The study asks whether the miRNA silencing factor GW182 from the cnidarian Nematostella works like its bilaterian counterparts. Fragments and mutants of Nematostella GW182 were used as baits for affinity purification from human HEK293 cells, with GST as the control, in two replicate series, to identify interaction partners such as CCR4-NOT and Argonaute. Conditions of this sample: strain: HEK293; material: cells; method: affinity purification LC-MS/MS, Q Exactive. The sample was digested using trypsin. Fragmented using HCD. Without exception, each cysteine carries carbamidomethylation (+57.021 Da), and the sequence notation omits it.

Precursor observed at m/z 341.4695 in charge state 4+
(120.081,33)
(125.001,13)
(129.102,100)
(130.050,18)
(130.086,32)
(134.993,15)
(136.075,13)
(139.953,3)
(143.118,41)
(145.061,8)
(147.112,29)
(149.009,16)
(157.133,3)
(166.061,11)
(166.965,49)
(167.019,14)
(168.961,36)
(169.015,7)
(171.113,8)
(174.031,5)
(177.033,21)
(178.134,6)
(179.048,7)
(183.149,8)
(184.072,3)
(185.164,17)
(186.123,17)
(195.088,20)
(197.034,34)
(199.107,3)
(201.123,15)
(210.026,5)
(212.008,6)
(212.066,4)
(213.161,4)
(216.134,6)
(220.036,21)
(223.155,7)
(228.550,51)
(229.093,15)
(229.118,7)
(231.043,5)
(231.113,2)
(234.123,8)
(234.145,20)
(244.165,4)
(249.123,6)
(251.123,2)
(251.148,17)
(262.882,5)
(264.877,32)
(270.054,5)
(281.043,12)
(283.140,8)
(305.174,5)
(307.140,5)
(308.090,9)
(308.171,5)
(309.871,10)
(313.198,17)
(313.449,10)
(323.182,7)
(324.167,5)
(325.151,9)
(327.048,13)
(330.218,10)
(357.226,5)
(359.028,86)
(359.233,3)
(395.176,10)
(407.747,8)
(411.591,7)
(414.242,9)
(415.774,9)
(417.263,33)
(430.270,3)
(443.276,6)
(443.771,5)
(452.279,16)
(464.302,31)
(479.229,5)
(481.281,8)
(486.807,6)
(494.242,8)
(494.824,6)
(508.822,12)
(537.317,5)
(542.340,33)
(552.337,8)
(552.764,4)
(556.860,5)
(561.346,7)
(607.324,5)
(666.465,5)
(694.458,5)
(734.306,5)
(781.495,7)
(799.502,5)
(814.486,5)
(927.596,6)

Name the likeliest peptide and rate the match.
LHGKPIRITLSK [very strong]

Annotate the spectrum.
y1 at 147.112, y2 at 234.145, y6^2 at 359.233, y7^2 at 415.774, y8 at 927.596, y8^2 at 464.302, y8^3 at 309.871, y10^2 at 556.860, y11^3 at 417.263, y11^4 at 313.198, b2 at 251.148, b3 at 308.171, b9^2 at 508.822, y1-18 at 129.102, y1-17 at 130.086, y2-18 at 216.134, a2 at 223.155, y11^4 iso1 at 313.449